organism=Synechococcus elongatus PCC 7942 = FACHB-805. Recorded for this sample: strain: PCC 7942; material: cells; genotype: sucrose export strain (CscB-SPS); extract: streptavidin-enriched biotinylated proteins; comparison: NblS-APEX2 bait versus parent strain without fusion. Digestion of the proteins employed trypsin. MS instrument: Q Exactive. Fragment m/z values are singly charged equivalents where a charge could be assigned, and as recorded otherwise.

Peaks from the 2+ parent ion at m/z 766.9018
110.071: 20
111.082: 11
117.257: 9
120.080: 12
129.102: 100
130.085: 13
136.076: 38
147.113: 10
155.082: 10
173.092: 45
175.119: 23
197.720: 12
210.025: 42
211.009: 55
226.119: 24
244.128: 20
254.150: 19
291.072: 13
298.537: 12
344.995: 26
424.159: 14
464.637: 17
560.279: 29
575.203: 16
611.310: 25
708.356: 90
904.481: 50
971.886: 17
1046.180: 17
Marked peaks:
147.113,y(1)+
611.310,y(5)+
708.356,y(6)+
904.481,y(8)+
173.092,b(2)+
129.102,y(1)-H2O+
130.085,y(1)-NH3+
155.082,b(2)-H2O+
254.150,b(3)-H2O+
120.080,imm. F
Putative peptide: ATVDKNPVPTSFEK
How sure: 90%
Alternative assignments: none in contention
Modifications: none | Share of listed intensity explained: 47% | Backbone bonds with an ion: 5 of 13 | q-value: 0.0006 | Protein match: Photosystem I P700 chlorophyll a apoprotein A1 (psaA, Q31LJ0) | Location: 14-27 | Organism: Synechococcus elongatus